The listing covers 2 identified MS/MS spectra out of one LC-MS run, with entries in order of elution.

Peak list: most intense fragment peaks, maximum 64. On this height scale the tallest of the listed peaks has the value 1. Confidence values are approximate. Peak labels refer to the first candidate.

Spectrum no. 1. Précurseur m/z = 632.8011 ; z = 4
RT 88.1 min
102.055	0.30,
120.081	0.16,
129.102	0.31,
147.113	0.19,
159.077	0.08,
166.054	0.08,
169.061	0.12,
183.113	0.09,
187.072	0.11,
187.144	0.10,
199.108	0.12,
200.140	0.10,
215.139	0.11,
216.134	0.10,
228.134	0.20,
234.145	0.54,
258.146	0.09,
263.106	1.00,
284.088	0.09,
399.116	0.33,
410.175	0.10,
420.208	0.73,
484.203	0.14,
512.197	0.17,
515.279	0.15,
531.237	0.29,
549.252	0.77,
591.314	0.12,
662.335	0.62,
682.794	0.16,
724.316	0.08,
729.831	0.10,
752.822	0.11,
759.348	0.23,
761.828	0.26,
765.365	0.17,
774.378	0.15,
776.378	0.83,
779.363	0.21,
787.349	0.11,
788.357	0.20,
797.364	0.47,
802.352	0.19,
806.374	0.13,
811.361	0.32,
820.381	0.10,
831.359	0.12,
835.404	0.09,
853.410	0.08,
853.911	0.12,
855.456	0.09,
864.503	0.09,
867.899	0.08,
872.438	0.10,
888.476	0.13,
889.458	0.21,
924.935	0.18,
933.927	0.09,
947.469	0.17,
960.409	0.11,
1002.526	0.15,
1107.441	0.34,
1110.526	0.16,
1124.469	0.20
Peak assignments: 776.378 (y7); 549.252 (y5); 420.208 (y4); 662.335 (y6); 234.145 (y2); 1107.441 (b9-H2O); 399.116 (b4-H2O); 811.361 (b14-H2O++); 129.102 (y1-H2O); 102.055 (a1); 531.237 (y5-H2O); 761.828 (b13-H2O++); 759.348 (y7-NH3); 889.458 (y8); 228.134 (internal IN); 147.113 (y1); 512.197 (b5-H2O); 682.794 (b11-H2O++); 831.359 (b7-H2O); 169.061 (b2-H2O); 960.409 (b8-H2O); 187.072 (b2); 200.140 (internal IN-CO); 872.438 (y8-NH3); 216.134 (y2-H2O); 933.927 (b16++); 258.146 (internal KE); 284.088 (b3-H2O); 159.077 (a2); 867.899 (b15-H2O++)
Best candidate: EGN[Deamidated]DLYREM[Oxidation]KETGVINLEGESK (high, 90%)
Formula: C105H170N28O42S
Backbone bonds with an ion: 8 of 21

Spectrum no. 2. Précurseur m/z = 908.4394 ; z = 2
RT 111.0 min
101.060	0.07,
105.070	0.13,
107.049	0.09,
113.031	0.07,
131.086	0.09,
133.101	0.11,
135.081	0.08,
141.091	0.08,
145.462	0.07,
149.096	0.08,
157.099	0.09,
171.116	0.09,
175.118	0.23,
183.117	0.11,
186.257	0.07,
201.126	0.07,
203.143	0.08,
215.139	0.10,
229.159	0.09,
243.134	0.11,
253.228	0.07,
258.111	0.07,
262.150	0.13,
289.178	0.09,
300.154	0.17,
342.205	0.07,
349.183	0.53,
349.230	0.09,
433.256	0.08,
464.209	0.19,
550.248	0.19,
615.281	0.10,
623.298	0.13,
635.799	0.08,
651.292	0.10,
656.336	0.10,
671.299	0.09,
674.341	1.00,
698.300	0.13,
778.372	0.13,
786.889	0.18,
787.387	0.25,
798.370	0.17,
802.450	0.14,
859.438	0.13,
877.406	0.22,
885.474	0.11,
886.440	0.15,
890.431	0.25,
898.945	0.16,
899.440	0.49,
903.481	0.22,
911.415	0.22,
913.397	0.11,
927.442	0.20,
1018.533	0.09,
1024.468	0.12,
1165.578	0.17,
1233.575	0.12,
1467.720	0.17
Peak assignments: 674.341 (y6); 349.183 (y3); 899.440 (prec-H2O++); 787.387 (y14++); 175.118 (y1); 903.481 (y8); 464.209 (y4); 1165.578 (y10); 1467.720 (b13); 300.154 (b3); 798.370 (b7); 802.450 (y7); 623.298 (a6); 262.150 (y2); 778.372 (y14-H2O++); 885.474 (y8-H2O); 243.134 (b2); 913.397 (b8); 656.336 (y6-H2O); 215.139 (a2); 651.292 (b6); 1018.533 (y9)
Best candidate: LEGIDVFDTKPLDSSR and an aluminium ion in place of three protons (+23.958 Da), position not fixed by the fragments (high, 90%)

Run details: Taxon: Saccharomyces cerevisiae. Experimental condition: material: mitochondria. Digested with trypsin. The instrument was Orbitrap Exploris 480.